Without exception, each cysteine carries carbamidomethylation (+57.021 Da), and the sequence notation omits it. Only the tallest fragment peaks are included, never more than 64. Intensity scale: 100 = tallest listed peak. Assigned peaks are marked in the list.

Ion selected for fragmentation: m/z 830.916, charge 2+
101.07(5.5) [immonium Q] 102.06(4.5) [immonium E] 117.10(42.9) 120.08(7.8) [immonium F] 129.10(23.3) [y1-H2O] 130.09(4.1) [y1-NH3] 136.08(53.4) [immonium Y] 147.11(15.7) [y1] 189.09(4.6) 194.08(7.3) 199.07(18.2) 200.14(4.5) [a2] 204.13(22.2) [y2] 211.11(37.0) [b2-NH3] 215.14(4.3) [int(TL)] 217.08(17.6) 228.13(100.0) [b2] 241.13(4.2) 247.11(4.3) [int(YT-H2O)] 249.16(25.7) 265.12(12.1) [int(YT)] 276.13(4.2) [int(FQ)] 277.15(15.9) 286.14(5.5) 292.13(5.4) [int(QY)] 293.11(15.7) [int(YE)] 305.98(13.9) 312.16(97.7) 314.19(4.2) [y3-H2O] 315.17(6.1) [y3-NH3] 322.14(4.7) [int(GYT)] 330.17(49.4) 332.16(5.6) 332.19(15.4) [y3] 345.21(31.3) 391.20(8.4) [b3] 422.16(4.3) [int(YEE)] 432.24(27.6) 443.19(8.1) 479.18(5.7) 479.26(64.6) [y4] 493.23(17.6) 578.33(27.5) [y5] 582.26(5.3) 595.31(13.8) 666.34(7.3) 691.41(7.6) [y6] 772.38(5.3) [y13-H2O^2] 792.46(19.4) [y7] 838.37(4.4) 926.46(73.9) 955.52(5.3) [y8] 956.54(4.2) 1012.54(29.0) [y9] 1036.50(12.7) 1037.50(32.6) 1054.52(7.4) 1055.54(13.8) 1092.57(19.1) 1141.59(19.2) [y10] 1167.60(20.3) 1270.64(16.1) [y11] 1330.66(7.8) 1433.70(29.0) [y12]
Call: VQYEEGYTLVFQGK
Match probability: 0.99
Could also be: -
Chemical formula: C77H113N17O24
Calculated monoisotopic mass: 1659.8144 Da
Bonds covered: 12 of 13
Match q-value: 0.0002
Protein match: Tetratricopeptide repeat protein (CD630_07140, Q189R1)
Organism: Clostridioides difficile

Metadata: Sample from Clostridioides difficile 630. Sample details: strain: 630; material: spores; extract: total spore proteins, urea 8 M. The enzyme used for digestion was trypsin. Data were collected with HCD fragmentation on Q Exactive HF.